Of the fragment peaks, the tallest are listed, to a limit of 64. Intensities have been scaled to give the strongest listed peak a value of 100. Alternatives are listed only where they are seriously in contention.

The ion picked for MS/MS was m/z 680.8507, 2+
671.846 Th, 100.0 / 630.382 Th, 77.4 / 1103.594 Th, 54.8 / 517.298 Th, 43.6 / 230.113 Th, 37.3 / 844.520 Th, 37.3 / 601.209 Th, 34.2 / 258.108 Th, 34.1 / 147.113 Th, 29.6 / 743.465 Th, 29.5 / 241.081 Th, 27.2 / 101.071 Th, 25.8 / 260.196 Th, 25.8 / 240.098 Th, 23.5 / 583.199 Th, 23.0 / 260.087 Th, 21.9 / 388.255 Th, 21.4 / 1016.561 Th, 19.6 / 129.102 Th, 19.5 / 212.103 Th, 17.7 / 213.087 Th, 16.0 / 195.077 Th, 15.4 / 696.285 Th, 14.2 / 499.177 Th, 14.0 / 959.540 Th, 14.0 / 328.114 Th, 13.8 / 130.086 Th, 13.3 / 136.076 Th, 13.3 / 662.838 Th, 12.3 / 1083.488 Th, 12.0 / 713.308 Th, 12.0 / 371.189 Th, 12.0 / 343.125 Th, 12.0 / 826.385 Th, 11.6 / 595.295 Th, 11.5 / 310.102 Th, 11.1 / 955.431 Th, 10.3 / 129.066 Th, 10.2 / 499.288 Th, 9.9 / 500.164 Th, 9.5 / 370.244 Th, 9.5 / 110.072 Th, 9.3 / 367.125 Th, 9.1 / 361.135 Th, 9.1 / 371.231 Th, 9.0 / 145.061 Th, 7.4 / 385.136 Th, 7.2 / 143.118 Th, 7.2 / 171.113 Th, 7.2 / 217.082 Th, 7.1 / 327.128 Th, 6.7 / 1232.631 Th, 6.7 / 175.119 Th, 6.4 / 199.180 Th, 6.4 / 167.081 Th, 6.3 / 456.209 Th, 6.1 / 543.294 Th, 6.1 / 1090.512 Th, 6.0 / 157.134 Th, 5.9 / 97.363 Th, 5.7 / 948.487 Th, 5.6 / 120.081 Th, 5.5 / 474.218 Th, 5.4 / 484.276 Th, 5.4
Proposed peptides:
* QESGDTIIEQLK	99%
Molecular formula: C57H97N15O23
Bond coverage: 11 of 11
From protein: Valine--tRNA ligase (valS, A1B4H8)
Residues: 123-134
Organism: Paracoccus denitrificans
Order not shown by the fragments: none
Labelled peaks:
  101.071 a1
  129.102 y1-18
  130.086 y1-17
  145.061 int. SG
  147.113 y1
  217.082 int. ES
  230.113 a2
  240.098 b2-18
  241.081 b2-17
  258.108 b2
  260.087 int. SGD
  260.196 y2
  327.128 b3-18
  328.114 b3-17
  361.135 int. SGDT
  370.244 y3-18
  371.231 y3-17
  385.136 b4-17
  388.255 y3
  484.276 int. IIEQ
  499.177 b5-18
  499.288 y4-18
  500.164 b5-17
  517.298 y4
  543.294 y10-18^2+
  601.209 b6-17
  630.382 y5
  671.846 parent-18^2+
  713.308 b7-18
  743.465 y6
  844.520 y7
  955.431 b9-18
  959.540 y8
  1016.561 y9
  1083.488 b10-18
  1103.594 y10
  1232.631 y11

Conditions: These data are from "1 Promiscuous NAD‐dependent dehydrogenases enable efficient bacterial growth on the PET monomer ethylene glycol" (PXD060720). Taxonomy: Paracoccus denitrificans SD1. Experimental condition: material: cells. Digested with trypsin. MS instrument: Orbitrap Exploris 480 | fragmentation: HCD.